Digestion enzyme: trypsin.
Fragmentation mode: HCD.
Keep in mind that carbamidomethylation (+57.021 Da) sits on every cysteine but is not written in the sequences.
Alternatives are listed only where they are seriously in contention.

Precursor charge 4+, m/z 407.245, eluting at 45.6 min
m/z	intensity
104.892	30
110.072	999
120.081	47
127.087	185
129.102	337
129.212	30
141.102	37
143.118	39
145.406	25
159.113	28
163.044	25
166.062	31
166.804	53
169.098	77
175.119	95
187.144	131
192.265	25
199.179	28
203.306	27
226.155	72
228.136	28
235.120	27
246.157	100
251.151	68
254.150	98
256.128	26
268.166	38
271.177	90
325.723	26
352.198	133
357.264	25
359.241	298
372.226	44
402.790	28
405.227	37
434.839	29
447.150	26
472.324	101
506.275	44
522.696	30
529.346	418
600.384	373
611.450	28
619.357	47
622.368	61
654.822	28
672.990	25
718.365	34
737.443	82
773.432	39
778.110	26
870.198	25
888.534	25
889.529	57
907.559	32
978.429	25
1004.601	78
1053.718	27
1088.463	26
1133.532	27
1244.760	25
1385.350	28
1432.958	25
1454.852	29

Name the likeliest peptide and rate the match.
1) (+43.01)-VKTLHPAVHAGILAR [confident]

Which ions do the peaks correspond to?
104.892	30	?
110.072	999	immonium H
120.081	47	?
127.087	185	b2-H2O++
129.102	337	?
129.212	30	?
141.102	37	internal PA-CO
143.118	39	?
145.406	25	?
159.113	28	?
163.044	25	?
166.062	31	?
166.804	53	?
169.098	77	internal PA
175.119	95	y1
187.144	131	?
192.265	25	?
199.179	28	?
203.306	27	?
226.155	72	?
228.136	28	?
235.120	27	internal HP
246.157	100	y2
251.151	68	internal LH
254.150	98	b2-NH3
256.128	26	?
268.166	38	internal PAV
271.177	90	b2
325.723	26	?
352.198	133	internal TLH
357.264	25	?
359.241	298	y3
372.226	44	b3
402.790	28	?
405.227	37	internal HPAV
434.839	29	?
447.150	26	?
472.324	101	y4
506.275	44	?
522.696	30	?
529.346	418	y5
600.384	373	y6
611.450	28	?
619.357	47	y12-NH3++
622.368	61	b5
654.822	28	?
672.990	25	?
718.365	34	?
737.443	82	y7
773.432	39	b7-NH3
778.110	26	?
870.198	25	?
888.534	25	?
889.529	57	b8
907.559	32	?
978.429	25	?
1004.601	78	y10
1053.718	27	?
1088.463	26	?
1133.532	27	?
1244.760	25	?
1385.350	28	?
1432.958	25	?
1454.852	29	?

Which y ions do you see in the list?
y1, y2, y3, y4, y5, y6, y7 and y10.

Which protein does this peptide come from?
Bifunctional purine biosynthesis protein ATIC (ATIC, P31939), residues 65 to 79.

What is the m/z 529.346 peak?
m/z 529.346 is labelled y5, which refers to the last 5 residues (GILAR), charge 1+.

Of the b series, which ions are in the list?
b2, b3, b5 and b8.